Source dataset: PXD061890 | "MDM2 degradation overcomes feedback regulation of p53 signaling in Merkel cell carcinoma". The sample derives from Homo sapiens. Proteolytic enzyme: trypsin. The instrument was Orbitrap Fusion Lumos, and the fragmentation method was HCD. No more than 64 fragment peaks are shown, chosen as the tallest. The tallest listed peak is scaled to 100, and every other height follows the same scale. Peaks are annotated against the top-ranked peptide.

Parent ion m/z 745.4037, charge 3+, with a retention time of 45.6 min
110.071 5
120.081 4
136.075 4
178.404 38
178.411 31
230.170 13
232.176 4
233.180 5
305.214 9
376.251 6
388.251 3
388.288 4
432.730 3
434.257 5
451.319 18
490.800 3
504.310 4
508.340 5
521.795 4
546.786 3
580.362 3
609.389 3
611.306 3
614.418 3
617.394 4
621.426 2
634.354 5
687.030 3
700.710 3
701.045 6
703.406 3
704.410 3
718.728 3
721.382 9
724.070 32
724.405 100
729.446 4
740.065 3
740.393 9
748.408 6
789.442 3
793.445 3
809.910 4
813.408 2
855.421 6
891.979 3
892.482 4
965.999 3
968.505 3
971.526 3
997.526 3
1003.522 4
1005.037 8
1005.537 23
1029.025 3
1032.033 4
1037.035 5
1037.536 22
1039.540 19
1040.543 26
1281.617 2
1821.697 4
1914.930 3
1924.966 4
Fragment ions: 305.214 tag ion, 451.319 y1, 508.340 y2, 521.795 y7²⁺, 614.418 b3-CH4SO, 621.426 y3, 721.382 y11²⁺, 724.070 precursor-CH4SO³⁺, 729.446 b4-CH4SO, 793.445 b4, 891.979 y14²⁺, 892.482 y14²⁺ M+1
Candidates, best first:
- [+304.2071]-M[+15.9949]LIDAQAEAAEQLGK[+304.2071] + a sodium ion in place of a proton (+21.982 Da) (site open) [40%]
- none of these [60%]